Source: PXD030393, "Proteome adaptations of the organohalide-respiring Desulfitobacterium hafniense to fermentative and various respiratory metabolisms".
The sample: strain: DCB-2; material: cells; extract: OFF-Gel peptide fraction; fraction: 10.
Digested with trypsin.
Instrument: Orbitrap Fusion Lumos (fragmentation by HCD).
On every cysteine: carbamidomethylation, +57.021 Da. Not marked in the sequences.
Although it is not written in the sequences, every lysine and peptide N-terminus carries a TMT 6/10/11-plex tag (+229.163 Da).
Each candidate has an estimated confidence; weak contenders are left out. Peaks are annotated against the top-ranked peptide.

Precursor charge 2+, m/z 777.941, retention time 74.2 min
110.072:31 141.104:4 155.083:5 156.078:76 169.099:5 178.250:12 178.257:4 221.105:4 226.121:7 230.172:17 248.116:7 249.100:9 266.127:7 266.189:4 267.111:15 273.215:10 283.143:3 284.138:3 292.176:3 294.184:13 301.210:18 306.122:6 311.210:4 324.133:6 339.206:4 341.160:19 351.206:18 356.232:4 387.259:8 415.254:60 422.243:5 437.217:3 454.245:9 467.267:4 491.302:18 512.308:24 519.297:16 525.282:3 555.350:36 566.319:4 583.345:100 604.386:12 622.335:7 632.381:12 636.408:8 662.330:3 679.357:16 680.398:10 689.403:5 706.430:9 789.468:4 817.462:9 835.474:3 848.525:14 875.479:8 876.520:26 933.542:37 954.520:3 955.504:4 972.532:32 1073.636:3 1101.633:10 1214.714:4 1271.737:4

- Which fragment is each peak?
  156.08 y1 +H, 284.14 y2 +Q, 341.16 y3 +G, 454.25 y4 +L, 525.28 y5 +A, 622.34 y6 +P, 679.36 y7 +G, 875.48 y9 +PV, 972.53 y10 +P, 301.21 b1 +A, 415.25 b2 +N, 512.31 b3 +P, 583.35 b4 +A, 680.40 b5 +P, 876.52 b7 +PV, 933.54 b8 +G, 1101.63 b10 +PA, 1214.71 b11 +L, 1271.74 b12 +G, 266.13 y2-H2O, 267.11 y2-NH3, 324.13 y3-NH3, 437.22 y4-NH3, 662.33 y7-NH3, 955.50 y10-NH3, 566.32 b4-NH3, 273.22 a1, 387.26 a2, 555.35 a4, 848.53 a7, 1073.64 a10, 141.10 PA-CO internal, 155.08 GP internal, 169.10 PA internal, 226.12 GPA internal, 283.14 NPA internal, 294.18 PPV internal, 339.21 GPAL internal, 351.21 PPVG internal, 422.24 PVGPA internal, 467.27 PALGQ internal, 519.30 PAPPVG internal, 110.07 Imm-H, 230.17 tag ion

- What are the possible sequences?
  ANPAPPVGPALGQH
P(correct): 99%

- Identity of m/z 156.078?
  The m/z 156.078 peak is y1, meaning the last residue (H), charge 1+.

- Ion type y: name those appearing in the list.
  y1, y2, y3, y4, y5, y6, y7, y9 and y10.

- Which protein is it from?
  Large ribosomal subunit protein uL11 (rplK, B8G1V0), residues 18 to 31.